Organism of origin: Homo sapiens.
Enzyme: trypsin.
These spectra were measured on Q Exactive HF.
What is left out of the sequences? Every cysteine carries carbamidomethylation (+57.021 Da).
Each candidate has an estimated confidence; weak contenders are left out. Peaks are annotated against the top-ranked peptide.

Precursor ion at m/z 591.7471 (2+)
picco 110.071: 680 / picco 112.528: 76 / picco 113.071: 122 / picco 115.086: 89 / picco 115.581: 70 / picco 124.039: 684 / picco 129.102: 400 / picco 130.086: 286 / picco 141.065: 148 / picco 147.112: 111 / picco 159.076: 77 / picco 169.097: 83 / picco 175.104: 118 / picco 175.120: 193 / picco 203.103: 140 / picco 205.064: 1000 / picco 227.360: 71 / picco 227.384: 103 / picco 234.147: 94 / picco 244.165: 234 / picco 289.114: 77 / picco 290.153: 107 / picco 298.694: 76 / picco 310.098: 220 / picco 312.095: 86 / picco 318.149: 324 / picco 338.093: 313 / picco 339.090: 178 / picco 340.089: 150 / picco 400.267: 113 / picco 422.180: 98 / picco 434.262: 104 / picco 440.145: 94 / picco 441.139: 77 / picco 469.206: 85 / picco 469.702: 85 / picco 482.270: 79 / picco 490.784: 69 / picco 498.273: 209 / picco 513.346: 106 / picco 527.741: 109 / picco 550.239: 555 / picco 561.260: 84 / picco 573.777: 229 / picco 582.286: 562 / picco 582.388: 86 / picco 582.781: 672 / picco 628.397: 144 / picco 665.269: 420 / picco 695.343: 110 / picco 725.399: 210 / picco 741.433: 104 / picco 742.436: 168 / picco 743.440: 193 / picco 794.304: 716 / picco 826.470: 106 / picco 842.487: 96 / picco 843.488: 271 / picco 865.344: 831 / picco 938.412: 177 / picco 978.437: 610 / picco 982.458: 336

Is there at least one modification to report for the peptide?
Yes, the peptide carries oxidation on M2.

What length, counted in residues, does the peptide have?
11 residues long.

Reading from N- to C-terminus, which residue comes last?
Arginine (R)

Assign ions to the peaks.
y1 (175.12) | y3 (422.18) | y5 (550.24) | y6 (665.27) | y7 (794.30) | y8 (865.34) | y9 (978.44) | b2 (205.06) | b3 (318.15) | b2-CH4SO (141.07) | a3 (290.15)

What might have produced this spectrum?
GM(+15.99)LAEDGASCR - almost certain

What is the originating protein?
Prolow-density lipoprotein receptor-related protein 1 (LRP1, Q07954), residues 2185 to 2195.

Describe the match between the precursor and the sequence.
Since the calculated m/z is 591.7475, the error works out to -0.7 ppm.